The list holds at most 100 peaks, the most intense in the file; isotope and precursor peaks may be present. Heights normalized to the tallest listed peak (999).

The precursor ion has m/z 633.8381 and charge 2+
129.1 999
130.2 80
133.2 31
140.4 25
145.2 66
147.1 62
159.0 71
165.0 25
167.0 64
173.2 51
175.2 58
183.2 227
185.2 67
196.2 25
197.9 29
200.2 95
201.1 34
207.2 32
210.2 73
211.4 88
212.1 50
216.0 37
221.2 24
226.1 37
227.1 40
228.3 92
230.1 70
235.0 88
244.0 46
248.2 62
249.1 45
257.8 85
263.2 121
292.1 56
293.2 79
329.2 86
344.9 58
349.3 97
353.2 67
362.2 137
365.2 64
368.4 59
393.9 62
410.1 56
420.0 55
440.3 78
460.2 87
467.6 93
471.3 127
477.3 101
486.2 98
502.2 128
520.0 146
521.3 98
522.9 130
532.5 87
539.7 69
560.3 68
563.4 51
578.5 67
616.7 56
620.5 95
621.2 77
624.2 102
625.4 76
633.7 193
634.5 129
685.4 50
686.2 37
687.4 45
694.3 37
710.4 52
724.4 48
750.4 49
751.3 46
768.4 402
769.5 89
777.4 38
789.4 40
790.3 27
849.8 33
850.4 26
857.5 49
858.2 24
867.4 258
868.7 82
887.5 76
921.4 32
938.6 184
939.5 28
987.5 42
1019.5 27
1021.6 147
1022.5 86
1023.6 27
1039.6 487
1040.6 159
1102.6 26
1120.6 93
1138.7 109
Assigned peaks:
| m/z | ion |
|---|---|
| 147.1 | y1 +K |
| 248.2 | y2 +T |
| 362.2 | y3 +N |
| 477.3 | y4 +D |
| 768.4 | y7 +GSF |
| 867.4 | y8 +V |
| 938.6 | y9 +A |
| 1039.6 | y10 +T |
| 1138.7 | y11 +V |
| 228.3 | b2 +KV |
| 329.2 | b3 +T |
| 1019.5 | b10 |
| 1120.6 | b11 +T |
| 129.1 | y1-H2O |
| 460.2 | y4-NH3 |
| 694.3 | y6-NH3 |
| 750.4 | y7-H2O |
| 850.4 | y8-NH3 |
| 1021.6 | y10-H2O |
| 210.2 | b2-H2O |
| 211.4 | b2-NH3 |
| 887.5 | b9-H2O |
| 1102.6 | b11-H2O |
| 200.2 | a2 |
| 471.3 | a5 |
| 769.5 | y7 iso1 |
| 939.5 | y9 iso1 |
| 1040.6 | y10 iso1 |
Top candidate: KVTAVGSFDNTK (confidence 0.99)
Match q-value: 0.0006
Protein match: Minor extracellular protease vpr (FOXG_02380, A0A0J9UGC3)
Residues: 324-335
Measured neutral mass: 1265.662 Da
Residues the ladder does not order: G6-F8

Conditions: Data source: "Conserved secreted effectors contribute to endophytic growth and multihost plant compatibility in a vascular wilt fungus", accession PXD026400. Species: Fusarium oxysporum f. sp. lycopersici 4287. The proteins were cleaved with trypsin. Recorded on LTQ Orbitrap Elite. Low-resolution MS/MS; allow 0.5 m/z on fragment masses.